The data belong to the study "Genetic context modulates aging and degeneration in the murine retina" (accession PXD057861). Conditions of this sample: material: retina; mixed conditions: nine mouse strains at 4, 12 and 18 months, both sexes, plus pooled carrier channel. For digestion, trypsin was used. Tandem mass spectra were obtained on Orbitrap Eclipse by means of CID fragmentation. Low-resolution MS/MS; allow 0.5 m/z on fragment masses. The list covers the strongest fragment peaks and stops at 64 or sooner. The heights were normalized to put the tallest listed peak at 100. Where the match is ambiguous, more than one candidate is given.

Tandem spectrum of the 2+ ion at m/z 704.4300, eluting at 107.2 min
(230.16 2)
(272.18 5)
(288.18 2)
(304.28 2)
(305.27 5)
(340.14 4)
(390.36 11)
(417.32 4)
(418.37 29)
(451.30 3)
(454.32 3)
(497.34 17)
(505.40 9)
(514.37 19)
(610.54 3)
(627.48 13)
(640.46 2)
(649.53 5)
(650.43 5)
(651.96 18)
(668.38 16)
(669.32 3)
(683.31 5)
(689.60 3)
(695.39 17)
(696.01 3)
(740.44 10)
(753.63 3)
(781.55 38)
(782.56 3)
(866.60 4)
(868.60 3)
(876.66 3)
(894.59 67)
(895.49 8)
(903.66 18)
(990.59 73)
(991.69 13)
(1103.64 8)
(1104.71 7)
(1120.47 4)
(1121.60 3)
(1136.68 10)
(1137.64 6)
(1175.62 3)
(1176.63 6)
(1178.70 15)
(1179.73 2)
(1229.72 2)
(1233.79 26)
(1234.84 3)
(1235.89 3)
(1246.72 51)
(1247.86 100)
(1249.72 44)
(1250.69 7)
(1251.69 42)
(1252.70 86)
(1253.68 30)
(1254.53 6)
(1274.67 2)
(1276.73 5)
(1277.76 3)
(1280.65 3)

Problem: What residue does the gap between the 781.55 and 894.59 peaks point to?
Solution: Difference 113.04, in line with leucine or isoleucine (L/I) (residue mass 113.08).

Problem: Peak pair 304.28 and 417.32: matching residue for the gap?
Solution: Observed difference: 113.04. Matching residue: leucine or isoleucine (L/I). Residue mass: 113.08.

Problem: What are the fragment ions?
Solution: 304.28: y2 | 417.32: y3 | 514.37: y4 | 627.48: y5 | 740.44: y6 | 903.66: y7 | 990.59: y8 | 418.37: b1 | 505.40: b2 | 668.38: b3 | 781.55: b4 | 894.59: b5 | 991.69: b6 | 1233.79: b8 | 497.34: y4-NH3 | 876.66: b5-H2O | 390.36: a1 | 640.46: a3 | 753.63: a4 | 866.60: a5 | 695.39: precursor-H2O++ | 669.32: b3 isotope | 782.56: b4 isotope | 895.49: b5 isotope | 1234.84: b8 isotope

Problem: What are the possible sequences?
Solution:
1) [TMTpro]-LSYILPLER, 99%

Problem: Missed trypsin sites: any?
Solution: Missed sites: 0.

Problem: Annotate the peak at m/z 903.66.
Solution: At m/z 903.66: y7, corresponding to the last 7 residues (YILPLER), charge 1+.

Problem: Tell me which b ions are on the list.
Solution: b1, b2, b3, b4, b5, b6 and b8.